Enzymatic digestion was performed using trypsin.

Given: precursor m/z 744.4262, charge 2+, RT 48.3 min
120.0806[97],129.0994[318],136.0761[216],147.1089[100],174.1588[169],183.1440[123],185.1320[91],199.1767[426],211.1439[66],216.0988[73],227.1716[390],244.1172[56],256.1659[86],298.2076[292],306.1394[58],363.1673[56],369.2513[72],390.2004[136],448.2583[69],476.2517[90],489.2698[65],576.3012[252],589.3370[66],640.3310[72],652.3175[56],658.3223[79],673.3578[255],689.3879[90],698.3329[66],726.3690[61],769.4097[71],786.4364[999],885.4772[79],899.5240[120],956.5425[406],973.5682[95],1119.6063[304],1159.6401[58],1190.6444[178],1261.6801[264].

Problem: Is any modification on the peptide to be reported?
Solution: Nope.

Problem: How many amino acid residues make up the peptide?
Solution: The peptide is 14 residues long.

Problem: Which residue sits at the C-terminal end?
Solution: Lysine, symbol K.

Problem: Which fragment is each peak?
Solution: 136.0761 Imm-Y; 211.1439 LP internal; 256.1659 LAA internal; 363.1673 AAYG internal; 369.2513 b4; 390.2004 y3; 489.2698 y4; 576.3012 y5; 589.3370 b6; 640.3310 PISVNE internal; 689.3879 y6; 769.4097 y7-NH3; 786.4364 y7; 899.5240 y8; 956.5425 y9; 1119.6063 y10; 1190.6444 y11; 1261.6801 y12

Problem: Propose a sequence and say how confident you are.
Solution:
  ILAAYGLPISVNEK 99%

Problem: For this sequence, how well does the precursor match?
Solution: The deviation from the calculated m/z of 744.4270 is -1.1 ppm.

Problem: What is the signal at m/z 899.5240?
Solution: The signal at m/z 899.5240 corresponds to y8, namely the last 8 residues (LPISVNEK), charge 1+.